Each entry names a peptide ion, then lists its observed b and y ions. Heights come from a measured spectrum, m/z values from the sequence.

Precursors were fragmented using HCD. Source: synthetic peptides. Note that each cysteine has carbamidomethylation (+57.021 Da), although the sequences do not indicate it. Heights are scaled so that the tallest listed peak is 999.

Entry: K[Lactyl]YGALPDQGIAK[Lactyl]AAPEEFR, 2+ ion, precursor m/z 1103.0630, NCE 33
175.12 96 y_1
322.19 109 y_2
364.19 132 b_2
421.21 470 b_3
451.23 72 y_3
492.25 249 b_4
605.33 52 b_5
677.33 336 y_5
748.36 193 y_6
800.90 26 y_14^2
819.40 229 y_7
857.44 28 y_15^2
1002.49 25 b_9
1019.52 136 y_8
1090.55 315 y_9
1203.64 61 y_10
1260.66 194 y_11
1388.72 226 y_12
1503.74 59 y_13
1600.80 999 y_14
1713.88 82 y_15
1784.92 24 y_16
1841.94 59 y_17

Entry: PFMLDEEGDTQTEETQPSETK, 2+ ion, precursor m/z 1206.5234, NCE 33
147.11 13 y_1
245.13 862 b_2
248.16 144 y_2
376.17 420 b_3
377.20 40 y_3
464.24 83 y_4
489.25 78 b_4
561.29 999 y_5
604.28 190 b_5
689.35 44 y_6
733.32 63 b_6
790.39 144 y_7
862.37 63 b_7
919.44 93 y_8
1034.41 91 b_9
1048.48 74 y_9
1135.46 24 b_10
1149.53 126 y_10
1263.52 25 b_11
1277.59 59 y_11
1378.63 124 y_12
1550.68 148 y_14
1679.72 41 y_15
1808.77 42 y_16
1923.79 32 y_17

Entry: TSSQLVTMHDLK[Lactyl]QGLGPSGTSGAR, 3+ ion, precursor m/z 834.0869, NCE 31
175.12 378 y_1
189.09 164 b_2
246.13 99 y_5^2
276.12 6 b_3
303.18 7 y_3
318.16 55 y_7^2
366.69 242 y_8^2
395.20 140 y_9^2
404.18 68 b_4
480.25 112 y_11^2
491.26 6 y_5
517.26 217 b_5
544.28 8 y_12^2
548.28 160 y_6
607.30 150 b_11^2
616.33 12 b_6
635.31 203 y_7
732.36 628 y_8
758.39 118 y_15^2
771.39 86 b_13^2
789.38 999 y_9
799.90 227 b_14^2
892.44 78 y_17^2
902.47 114 y_10
942.97 69 y_18^2
959.49 174 y_11
985.48 24 b_9
992.50 128 y_19^2
1087.55 38 y_12
1099.54 39 b_21^2
1100.50 66 b_10
1156.59 48 y_22^2
1213.59 53 b_11
1287.67 12 y_13
1400.75 99 y_14
1413.70 72 b_12
1515.78 26 y_15
1541.76 9 b_13
1598.78 15 b_14
1711.87 19 b_15